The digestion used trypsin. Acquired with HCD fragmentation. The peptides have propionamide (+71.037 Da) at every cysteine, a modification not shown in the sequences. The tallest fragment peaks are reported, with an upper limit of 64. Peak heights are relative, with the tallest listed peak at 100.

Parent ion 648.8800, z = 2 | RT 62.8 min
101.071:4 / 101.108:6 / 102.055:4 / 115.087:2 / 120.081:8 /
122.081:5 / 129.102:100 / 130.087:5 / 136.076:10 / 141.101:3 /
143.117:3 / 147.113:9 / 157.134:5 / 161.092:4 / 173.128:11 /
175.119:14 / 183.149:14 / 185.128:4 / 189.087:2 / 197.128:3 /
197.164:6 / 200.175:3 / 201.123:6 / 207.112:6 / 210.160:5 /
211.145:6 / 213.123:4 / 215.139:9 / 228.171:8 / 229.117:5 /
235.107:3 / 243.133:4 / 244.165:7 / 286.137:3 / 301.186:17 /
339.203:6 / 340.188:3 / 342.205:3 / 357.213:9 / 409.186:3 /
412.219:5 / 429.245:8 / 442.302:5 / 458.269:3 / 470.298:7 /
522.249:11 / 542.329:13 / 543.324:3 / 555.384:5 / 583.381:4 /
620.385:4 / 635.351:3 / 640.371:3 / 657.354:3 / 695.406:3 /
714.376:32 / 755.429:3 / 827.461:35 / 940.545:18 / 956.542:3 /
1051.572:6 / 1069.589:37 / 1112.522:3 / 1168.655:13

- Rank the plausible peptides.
  1. KVEILGDIQGPK: 0.99

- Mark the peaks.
  147.113: y1, 244.165: y2, 301.186: y3, 429.245: y4, 542.329: y5, 657.354: y6, 714.376: y7, 827.461: y8, 940.545: y9, 1069.589: y10, 1168.655: y11, 228.171: b2, 357.213: b3, 470.298: b4, 583.381: b5, 755.429: b7, 129.102: y1-H2O, 130.087: y1-NH3, 412.219: y4-NH3, 1051.572: y10-H2O, 210.160: b2-H2O, 211.145: b2-NH3, 339.203: b3-H2O, 340.188: b3-NH3, 101.108: a1, 200.175: a2, 442.302: a4, 555.384: a5, 640.371: precursor-NH3^2, 201.123: internal-VE-CO, 215.139: internal-EI-CO, 229.117: internal-VE, 243.133: internal-EI, 342.205: internal-VEI, 101.071: immonium Q, 102.055: immonium E

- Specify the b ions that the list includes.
  b2, b3, b4, b5 and b7.

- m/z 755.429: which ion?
  Peak at m/z 755.429, assigned b7: the first 7 residues (KVEILGD), charge 1+.

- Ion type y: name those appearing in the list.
  y1, y2, y3, y4, y5, y6, y7, y8, y9, y10 and y11.